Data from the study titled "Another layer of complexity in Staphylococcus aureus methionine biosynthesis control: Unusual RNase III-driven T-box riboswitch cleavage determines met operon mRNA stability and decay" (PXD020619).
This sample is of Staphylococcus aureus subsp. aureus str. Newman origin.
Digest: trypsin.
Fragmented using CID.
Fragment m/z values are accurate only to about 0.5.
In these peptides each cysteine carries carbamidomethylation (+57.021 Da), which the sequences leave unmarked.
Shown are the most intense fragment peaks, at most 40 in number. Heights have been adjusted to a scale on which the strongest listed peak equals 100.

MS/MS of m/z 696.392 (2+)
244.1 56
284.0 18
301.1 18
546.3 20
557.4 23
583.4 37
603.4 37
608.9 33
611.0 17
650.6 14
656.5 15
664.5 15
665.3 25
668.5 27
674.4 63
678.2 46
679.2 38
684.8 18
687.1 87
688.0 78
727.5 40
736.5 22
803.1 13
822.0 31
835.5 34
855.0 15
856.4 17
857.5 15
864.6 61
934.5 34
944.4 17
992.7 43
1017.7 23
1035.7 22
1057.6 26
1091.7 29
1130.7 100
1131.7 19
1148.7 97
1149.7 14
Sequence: WNVQHAVVTIPK
Match probability: 99%
Formula: C65H102N18O16 | Monoisotopic mass: 1390.7721 Da | Cleavages seen: 10 of 11 | Species: Staphylococcus aureus | Stretches of unproven order: P11-K12
Matched peaks:
ion	m/z
y2	244.1
b2-NH3	284.0
b2	301.1
y10^2	546.3
y5	557.4
y11^2	603.4
y6	656.5
b5	665.3
parent-H2O^2	687.1
y7	727.5
b6	736.5
b7	835.5
y8	864.6
b8	934.5
y9	992.7
b9	1035.7
y10	1091.7
b10-H2O	1130.7
b10-H2O M+1	1131.7
b10	1148.7
b10 M+1	1149.7